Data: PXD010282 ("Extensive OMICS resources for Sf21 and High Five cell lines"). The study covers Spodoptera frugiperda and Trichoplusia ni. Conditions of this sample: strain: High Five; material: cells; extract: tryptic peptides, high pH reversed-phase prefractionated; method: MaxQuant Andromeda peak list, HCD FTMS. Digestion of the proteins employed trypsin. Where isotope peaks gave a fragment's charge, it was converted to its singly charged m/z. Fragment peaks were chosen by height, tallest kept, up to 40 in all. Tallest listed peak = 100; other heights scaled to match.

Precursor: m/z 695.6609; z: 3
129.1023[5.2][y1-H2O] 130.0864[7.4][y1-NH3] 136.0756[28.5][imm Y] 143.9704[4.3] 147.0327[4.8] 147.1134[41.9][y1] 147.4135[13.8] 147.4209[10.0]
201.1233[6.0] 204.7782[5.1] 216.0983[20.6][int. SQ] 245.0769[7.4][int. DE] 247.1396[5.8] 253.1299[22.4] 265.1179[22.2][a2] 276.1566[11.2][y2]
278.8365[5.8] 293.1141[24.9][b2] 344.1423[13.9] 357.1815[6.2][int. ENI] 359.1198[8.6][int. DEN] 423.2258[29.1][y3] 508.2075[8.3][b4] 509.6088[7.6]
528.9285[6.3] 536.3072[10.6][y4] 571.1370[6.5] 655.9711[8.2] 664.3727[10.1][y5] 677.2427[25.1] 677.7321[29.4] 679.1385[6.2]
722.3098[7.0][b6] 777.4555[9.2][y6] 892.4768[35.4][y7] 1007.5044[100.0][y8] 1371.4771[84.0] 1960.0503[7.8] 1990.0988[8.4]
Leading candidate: YESQVDENIDDLQIFEK
Est. probability: 0.99
Mods: none
Monoisotopic mass: 2083.9586 Da
Error: +1.1 ppm
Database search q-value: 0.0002
From protein: Cartilage-associated protein-like (LOC113496507, A0A7E5VTT1)
Residues: 76-92
Organism: Trichoplusia ni
Order not fixed by the main ion series: Y1-E2, S3-Q4, V5-D6, E7-I9